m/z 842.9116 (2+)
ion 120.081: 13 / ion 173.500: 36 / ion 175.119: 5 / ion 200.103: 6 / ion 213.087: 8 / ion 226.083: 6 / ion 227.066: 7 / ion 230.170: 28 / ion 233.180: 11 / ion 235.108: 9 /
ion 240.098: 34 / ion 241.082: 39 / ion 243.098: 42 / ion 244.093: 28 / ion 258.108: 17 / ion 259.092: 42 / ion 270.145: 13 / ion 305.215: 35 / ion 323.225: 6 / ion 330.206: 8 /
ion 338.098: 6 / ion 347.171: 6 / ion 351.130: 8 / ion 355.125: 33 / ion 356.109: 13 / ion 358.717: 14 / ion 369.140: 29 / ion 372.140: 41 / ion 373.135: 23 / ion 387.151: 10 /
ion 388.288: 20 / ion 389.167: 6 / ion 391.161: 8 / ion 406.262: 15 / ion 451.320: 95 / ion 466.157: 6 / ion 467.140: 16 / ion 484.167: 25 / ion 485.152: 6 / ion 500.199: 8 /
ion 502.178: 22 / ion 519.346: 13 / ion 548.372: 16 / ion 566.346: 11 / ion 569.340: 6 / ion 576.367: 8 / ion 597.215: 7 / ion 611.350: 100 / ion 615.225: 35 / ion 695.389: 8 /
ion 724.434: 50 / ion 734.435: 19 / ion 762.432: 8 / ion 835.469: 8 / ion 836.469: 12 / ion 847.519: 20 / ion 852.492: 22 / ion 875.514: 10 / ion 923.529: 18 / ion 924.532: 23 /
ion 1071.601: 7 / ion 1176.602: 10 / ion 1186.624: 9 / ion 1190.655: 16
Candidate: (+42.01)-AEEQDFAQLC(+57.02)K(+304.21)
How sure: 99%
Mods: acetylation on the N-terminus, carbamidomethylation on C10 and a TMTpro tag on K11 | Formula: C66[13C]7H114N16[15N]2O25S | Share of listed intensity explained: 49% | Bond coverage: 9 of 10 | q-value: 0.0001 | Source protein: Kelch-like protein 22 (Klhl22, D3ZZC3) | Species: Rattus norvegicus | Order not shown by the fragments: A1-E2
Explained peaks: 120.08 F immonium, 243.10 b2, 305.22 tag ion, 347.17 internal FAQ, 355.13 internal EQD-H2O, 369.14 internal EEQ-H2O, 372.14 b3, 373.14 internal EQD, 387.15 internal EEQ, 391.16 internal QDF, 451.32 y1, 500.20 b4, 502.18 internal EEQD, 597.22 b5-H2O, 611.35 y2, 615.23 b5, 724.43 y3, 835.47 y4-NH3, 852.49 y4, 923.53 y5

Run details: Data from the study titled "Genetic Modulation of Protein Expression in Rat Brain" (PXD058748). Sample source (organism): Rattus norvegicus. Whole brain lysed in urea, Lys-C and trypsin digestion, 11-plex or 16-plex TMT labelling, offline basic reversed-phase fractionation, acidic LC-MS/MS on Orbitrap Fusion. Sample conditions: material: whole brain. The peptides result from digestion with trypsin. Instrument: Orbitrap Fusion, HCD.